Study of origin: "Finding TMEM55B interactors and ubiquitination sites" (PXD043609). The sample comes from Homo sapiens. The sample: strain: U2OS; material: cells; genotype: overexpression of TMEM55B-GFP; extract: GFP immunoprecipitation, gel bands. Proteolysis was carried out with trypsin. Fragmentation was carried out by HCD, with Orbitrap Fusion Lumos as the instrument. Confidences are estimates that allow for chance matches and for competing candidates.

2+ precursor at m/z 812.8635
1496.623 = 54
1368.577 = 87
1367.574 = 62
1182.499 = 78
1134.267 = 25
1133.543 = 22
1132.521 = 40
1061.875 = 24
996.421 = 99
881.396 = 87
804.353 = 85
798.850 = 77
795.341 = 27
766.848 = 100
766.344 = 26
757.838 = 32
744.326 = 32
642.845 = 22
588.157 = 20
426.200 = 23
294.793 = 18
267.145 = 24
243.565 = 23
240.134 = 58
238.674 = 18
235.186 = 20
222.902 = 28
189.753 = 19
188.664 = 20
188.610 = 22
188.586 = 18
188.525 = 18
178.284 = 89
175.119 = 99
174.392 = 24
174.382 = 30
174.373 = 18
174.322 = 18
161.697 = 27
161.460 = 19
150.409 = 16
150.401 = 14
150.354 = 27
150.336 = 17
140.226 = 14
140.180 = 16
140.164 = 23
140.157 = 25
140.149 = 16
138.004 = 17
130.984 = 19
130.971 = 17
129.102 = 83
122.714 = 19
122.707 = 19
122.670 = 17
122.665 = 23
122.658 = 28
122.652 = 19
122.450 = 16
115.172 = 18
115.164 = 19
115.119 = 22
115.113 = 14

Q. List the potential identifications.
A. KEGQWDC[Carbamidomethyl]SSC[Carbamidomethyl]LVR 99%

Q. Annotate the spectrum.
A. 175.119 is y1+, 996.421 is y8+, 1368.577 is y11+ iso1, 881.396 is y7+, 804.353 is prec-NH3++, 1182.499 is y9+, 1367.574 is y11+, 240.134 is b2-H2O+, 1496.623 is y12+, 744.326 is b6+, 426.200 is b4-NH3+

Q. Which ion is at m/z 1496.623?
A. m/z 1496.623 represents y12+, namely the last 12 residues (EGQWDCSSCLVR), charge 1+.

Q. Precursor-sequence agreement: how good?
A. Using the theoretical m/z of 812.8640, one obtains an error of -0.6 ppm.

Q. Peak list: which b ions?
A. b6.

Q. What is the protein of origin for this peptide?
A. E3 SUMO-protein ligase RanBP2 (RANBP2, P49792), residues 1543 to 1555.